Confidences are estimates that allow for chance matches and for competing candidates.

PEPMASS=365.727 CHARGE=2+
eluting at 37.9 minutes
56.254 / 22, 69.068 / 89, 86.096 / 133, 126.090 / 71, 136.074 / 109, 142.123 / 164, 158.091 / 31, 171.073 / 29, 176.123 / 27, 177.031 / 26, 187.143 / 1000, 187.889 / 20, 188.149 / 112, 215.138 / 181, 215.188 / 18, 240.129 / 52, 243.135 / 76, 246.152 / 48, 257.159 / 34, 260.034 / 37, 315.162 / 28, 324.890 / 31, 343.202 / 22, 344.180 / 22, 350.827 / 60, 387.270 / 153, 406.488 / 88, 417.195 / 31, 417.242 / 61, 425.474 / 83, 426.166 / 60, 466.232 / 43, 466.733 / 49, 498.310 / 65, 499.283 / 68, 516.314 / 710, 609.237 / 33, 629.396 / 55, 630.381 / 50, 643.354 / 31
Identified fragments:
417.242: y4
516.314: y5
629.396: y6
215.138: b2
343.202: y3-NH3
499.283: y5-NH3
187.143: a2
86.096: L/I immonium
Top hit: TIVGVNK
Conf.: 80%
Measured neutral mass: 729.439 Da

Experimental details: The sample originates from Haloferax mediterranei ATCC 33500. Experimental condition: strain: R-4 (ATCC 33500); material: membrane fraction (detergent micelles); genotype: wild type; treatment: anaerobic with 50 mM nitrate (denitrifying); time: 6 days anaerobic incubation; medium: 20% salt water with 0.5% yeast extract; extract: Triton X-100 solubilised membrane proteins; method: reversed-phase peptide LC, positive ESI QTOF, Auto MS/MS. Enzymatic digestion was performed using trypsin. The spectra were recorded with CID fragmentation.